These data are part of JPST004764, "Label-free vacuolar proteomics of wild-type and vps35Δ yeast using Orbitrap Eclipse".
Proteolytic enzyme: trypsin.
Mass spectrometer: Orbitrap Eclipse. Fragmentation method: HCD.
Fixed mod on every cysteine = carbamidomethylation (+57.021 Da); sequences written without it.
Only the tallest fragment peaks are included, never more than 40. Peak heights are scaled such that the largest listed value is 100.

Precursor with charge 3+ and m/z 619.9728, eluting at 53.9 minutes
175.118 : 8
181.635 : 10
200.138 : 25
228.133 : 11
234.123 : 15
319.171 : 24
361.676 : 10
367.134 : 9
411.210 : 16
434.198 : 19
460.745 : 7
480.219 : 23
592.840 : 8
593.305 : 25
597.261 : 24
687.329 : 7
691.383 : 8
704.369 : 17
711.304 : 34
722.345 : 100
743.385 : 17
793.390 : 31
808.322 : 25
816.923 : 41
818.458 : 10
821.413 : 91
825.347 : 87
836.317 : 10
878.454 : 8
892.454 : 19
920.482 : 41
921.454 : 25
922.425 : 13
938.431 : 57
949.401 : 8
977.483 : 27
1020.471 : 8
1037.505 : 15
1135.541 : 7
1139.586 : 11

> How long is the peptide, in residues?
Peptide length = 16 residues.

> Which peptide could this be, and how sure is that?
HNDIIEVVLNNYDSGR - 0.99

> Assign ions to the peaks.
y1	175.12
y3	319.17
y4	434.20
y5	597.26
y6	711.30
y7	825.35
y8	938.43
y9	1037.51
b3	367.13
b4	480.22
b5	593.31
b6	722.35
b6++	361.68
b7	821.41
b7++	411.21
b8	920.48
b8++	460.75
y7-NH3	808.32
y9-NH3	1020.47
internal LN-CO	200.14
internal LN	228.13

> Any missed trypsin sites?
Missed cleavages: none.

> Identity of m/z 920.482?
Assignment for m/z 920.482: b8, i.e. the first 8 residues (HNDIIEVV), charge 1+.